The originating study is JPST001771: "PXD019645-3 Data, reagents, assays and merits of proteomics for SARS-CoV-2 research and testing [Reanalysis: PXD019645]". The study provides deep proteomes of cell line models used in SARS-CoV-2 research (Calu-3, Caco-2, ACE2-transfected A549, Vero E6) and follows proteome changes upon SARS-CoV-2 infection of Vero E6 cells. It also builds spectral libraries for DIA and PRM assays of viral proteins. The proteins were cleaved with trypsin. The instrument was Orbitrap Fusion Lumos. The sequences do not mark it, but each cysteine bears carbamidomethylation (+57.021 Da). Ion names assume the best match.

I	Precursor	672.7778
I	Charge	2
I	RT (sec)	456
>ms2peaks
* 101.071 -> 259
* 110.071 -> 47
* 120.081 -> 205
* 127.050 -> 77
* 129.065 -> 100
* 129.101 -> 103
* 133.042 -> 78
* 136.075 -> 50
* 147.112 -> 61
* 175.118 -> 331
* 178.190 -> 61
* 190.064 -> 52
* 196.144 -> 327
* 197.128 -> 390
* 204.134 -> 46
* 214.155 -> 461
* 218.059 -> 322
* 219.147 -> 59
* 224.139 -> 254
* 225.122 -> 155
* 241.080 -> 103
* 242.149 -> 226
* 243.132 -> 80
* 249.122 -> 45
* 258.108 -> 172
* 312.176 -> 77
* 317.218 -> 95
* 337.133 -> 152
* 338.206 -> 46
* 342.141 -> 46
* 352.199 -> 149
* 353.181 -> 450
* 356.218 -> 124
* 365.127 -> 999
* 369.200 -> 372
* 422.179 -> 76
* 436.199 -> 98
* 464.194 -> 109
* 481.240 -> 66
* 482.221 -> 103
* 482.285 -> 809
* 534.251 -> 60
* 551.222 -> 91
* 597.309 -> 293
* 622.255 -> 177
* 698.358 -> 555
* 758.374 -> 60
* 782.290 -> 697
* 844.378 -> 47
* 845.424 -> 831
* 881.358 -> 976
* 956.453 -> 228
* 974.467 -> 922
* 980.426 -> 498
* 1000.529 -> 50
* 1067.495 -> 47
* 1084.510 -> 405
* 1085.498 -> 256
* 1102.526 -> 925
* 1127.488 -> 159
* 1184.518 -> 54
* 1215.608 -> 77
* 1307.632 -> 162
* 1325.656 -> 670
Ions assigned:
175.12,y1 +R
422.18,y3 +CS
551.22,y4 +E
622.26,y5 +A
782.29,y6 +C
881.36,y7 +V
980.43,y8 +V
1127.49,y9 +F
1184.52,y10 +G
218.06,b2 +CG
365.13,b3 +F
464.19,b4 +V
133.04,a1
190.06,a2
337.13,a3
436.20,a4
120.08,imm. F
Call: CGFVVCAECSR (firm, 99%)
Formula: C53H85N17O18S3
Explained intensity: 32%
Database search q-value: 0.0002
Precursor neutral mass: 1343.541 Da